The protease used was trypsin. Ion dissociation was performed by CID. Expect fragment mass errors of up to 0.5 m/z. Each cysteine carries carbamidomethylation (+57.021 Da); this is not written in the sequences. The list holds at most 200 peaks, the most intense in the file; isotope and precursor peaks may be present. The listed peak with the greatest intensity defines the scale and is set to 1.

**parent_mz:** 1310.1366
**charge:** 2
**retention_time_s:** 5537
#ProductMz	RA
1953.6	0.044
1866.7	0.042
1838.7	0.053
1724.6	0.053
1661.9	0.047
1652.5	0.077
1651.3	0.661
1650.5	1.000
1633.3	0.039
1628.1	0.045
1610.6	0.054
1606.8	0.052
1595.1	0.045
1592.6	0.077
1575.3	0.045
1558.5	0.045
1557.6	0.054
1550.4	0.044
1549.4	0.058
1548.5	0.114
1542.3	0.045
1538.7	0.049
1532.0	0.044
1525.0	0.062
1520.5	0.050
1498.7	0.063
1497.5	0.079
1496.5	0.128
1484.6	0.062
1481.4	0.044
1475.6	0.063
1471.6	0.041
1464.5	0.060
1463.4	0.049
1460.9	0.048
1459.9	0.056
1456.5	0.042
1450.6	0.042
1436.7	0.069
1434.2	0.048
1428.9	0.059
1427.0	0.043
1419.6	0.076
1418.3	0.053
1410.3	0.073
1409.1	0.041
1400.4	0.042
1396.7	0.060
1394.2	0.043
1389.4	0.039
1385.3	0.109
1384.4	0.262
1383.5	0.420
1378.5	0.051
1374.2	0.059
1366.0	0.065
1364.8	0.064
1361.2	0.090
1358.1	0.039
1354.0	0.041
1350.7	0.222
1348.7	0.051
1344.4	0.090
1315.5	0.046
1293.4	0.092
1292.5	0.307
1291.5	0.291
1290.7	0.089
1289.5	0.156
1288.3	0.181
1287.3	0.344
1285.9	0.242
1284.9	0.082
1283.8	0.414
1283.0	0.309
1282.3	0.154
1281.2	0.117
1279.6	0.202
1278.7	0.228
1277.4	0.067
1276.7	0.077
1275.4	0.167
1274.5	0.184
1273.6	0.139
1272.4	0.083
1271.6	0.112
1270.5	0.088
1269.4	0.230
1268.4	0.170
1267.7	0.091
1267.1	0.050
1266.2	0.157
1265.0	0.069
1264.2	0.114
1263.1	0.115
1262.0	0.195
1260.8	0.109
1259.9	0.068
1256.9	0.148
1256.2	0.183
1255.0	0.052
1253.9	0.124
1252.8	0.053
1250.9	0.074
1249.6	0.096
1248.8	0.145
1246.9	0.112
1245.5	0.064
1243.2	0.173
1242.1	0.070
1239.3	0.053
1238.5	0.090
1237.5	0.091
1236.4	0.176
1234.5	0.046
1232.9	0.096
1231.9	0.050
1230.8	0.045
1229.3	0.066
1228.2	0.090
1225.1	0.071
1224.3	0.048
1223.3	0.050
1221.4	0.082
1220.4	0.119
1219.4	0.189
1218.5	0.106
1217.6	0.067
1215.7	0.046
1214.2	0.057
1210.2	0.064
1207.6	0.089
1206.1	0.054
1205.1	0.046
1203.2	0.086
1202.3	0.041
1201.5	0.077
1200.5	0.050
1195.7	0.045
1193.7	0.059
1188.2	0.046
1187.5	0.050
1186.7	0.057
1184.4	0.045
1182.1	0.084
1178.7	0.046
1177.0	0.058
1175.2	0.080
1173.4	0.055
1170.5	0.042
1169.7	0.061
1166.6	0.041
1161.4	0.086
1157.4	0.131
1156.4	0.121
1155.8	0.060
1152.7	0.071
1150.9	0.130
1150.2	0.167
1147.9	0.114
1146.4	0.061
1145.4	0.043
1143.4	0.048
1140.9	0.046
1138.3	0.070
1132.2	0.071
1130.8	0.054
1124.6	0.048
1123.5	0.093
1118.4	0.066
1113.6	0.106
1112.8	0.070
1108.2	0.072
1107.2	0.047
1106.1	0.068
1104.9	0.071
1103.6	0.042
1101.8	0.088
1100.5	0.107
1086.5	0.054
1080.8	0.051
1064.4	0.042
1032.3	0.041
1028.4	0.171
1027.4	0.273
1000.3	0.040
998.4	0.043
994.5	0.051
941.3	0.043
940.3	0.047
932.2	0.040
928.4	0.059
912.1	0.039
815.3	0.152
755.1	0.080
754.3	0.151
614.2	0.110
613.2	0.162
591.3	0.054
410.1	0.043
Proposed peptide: VATFSEFNNLINLESWYELDSK, probability 90%
Chemical formula: C120H175N27O39
Error: +1.8 ppm
Order taken from the database: V1-L10, E18-K22
Matched peaks: 591.3: y5; 754.3: y6; 940.3: y7; 1027.4: y8; 1156.4: y9; 1269.4: y10; 1383.5: y11; 1496.5: y12; 1236.4: b11; 1138.3: y9-H2O; 1218.5: b11-H2O; 1219.4: b11-NH3; 755.1: y6 isotope; 1028.4: y8 isotope; 1220.4: b11-NH3 isotope; 1237.5: b11 isotope; 1270.5: y10 isotope; 1384.4: y11 isotope; 1497.5: y12 isotope